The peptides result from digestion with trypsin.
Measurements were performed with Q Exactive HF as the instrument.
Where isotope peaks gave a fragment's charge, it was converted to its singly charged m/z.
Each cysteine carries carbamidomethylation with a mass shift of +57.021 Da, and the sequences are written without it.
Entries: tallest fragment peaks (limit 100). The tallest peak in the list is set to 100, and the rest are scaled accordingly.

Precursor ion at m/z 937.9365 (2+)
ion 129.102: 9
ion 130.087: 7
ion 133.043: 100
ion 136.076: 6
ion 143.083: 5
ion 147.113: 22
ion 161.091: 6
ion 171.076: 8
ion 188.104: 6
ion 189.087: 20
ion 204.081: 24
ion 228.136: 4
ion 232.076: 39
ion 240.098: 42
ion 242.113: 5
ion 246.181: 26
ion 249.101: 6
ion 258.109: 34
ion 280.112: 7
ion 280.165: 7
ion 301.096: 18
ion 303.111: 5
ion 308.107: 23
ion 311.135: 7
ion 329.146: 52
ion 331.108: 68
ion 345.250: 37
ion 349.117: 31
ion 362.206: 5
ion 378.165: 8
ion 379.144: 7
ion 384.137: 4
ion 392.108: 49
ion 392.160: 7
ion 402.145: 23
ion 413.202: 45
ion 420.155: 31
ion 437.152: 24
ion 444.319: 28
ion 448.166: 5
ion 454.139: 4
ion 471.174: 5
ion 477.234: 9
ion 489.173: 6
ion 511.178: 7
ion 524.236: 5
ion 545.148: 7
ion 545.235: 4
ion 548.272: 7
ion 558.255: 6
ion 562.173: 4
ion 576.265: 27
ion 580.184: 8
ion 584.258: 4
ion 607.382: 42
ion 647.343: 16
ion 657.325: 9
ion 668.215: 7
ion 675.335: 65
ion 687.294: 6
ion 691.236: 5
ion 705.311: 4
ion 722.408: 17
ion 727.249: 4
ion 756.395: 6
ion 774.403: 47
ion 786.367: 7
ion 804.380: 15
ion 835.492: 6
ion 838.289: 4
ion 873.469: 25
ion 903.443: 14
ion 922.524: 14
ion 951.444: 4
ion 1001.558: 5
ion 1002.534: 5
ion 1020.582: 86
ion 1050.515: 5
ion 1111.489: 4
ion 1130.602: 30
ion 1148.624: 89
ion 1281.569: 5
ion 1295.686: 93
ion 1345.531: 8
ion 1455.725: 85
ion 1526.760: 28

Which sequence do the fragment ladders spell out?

At charge 2+, a precursor m/z of 937.9365 gives a neutral mass of 1873.858 Da.

Start at 19.018 (water plus a proton) and follow the y series from the C-terminus:
y1 147.113: +128.095 = K
y2 246.181: +99.068 = V
y3 345.250: +99.069 = V
y4 444.319: +99.069 = V
y5 607.382: +163.063 = Y
y6 722.408: +115.026 = D
y7 835.492: +113.084 = L/I
y8 922.524: +87.032 = S
y10 1148.624: +226.100 = a gap, perhaps E + P
y11 1295.686: +147.062 = F
y12 1455.725: +160.039 = C(+57.02)
y13 1526.760: +71.035 = A
The whole peptide (MH+) lies 348.11 above the last y ion, matching residues not identified by this step

From a start of one proton (1.007), the b ions read from the N-terminal end:
b2 189.087: +188.080 = a gap, perhaps G + M, or S + T
b3 349.117: +160.030 = C(+57.02)
b4 420.155: +71.038 = A
b5 580.184: +160.029 = C(+57.02)
b6 727.249: +147.065 = F

Putting the steps together: <188.080>CACF<226.100>SLDYVVVK. This is not a full sequence. I and L are not distinguished.

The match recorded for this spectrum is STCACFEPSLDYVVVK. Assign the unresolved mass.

The gap of 188.080 is ST, calculated 188.080.
The gap of 226.100 is EP, calculated 226.095.
Its calculated mass is 1873.859 Da, and the precursor gives 1873.858.

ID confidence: very strong
Matched peaks: y1-H2O at 129.102, y1-NH3 at 130.087, Imm-C(cam) at 133.043, Imm-Y at 136.076, y1 at 147.113, a2 at 161.091, b2-H2O at 171.076, b2 at 189.087, int CA-CO at 204.081, int CA at 232.076, y2 at 246.181, int CF-CO at 280.112, int CF at 308.107, b3-H2O at 331.108, y3 at 345.250, b3 at 349.117, int YVV at 362.206, int DYV at 378.165, int ACF at 379.144, int CAC at 392.108, a4 at 392.160, b4-H2O at 402.145, int PSLD at 413.202, b4 at 420.155, int CFE at 437.152, y4 at 444.319, int DYVV at 477.234, b5-H2O at 562.173, int PSLDY at 576.265, b5 at 580.184, y5 at 607.382, int PSLDYV at 675.335, y6 at 722.408, b6 at 727.249, y7 at 835.492, b7-H2O at 838.289, y8 at 922.524, y9-H2O at 1001.558, y10-H2O at 1130.602, y10 at 1148.624, y11 at 1295.686, y12 at 1455.725, y13 at 1526.760